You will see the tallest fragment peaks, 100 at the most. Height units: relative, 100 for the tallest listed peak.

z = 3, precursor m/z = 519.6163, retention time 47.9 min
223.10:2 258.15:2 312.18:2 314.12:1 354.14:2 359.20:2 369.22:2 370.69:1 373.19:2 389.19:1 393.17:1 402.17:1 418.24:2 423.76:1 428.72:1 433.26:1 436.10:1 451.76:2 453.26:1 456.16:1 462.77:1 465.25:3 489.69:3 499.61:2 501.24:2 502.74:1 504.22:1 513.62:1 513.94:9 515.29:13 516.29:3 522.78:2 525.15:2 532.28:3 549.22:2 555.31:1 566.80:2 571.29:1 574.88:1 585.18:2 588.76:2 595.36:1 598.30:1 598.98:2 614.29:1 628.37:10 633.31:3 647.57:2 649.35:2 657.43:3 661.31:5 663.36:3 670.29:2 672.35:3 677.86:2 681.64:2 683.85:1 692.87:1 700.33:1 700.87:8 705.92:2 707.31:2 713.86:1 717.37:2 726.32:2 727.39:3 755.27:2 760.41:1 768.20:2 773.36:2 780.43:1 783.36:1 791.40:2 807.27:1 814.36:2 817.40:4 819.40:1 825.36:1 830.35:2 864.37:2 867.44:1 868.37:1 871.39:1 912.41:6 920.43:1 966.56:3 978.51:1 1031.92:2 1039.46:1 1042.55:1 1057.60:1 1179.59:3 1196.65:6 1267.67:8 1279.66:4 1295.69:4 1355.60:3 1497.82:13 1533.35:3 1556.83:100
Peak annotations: 418.24 [y4], 515.29 [y5], 258.15 [y5^2+], 628.37 [y6], 462.77 [y9^2+], 555.31 [y11^2+], 672.35 [y13^2+], 700.87 [y14^2+], 633.31 [b6], 773.36 [b8], 1042.55 [b10], 1196.65 [b12], 1295.69 [b13], 663.36 [y13-18^2+], 1179.59 [b12-17], 513.62 [parent-18^3+], 513.94 [parent-17^3+], 1556.83 [parent]
Peptide candidates:
1. RGFSANS[Dehydrated]ARLPGVSR, 0.85
2. something else, 0.15
Modifications: dehydration on S7
Molecular formula: C66H109N25O19
Theoretical neutral mass: 1555.8332 Da
Precursor mass error: -3.9 ppm
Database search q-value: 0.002
Precursor neutral mass: 1555.827 Da
Residues whose order the peaks leave open: F3-S4, A5-N6, S7-A8, S14-R15

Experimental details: The sample originates from Homo sapiens. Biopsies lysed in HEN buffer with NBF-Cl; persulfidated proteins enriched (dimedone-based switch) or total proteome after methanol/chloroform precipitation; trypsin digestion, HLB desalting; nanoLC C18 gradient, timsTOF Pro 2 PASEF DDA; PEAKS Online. Conditions of this sample: material: esophageal biopsy. Peptides were produced with trypsin as the protease. MS instrument: timsTOF Pro 2.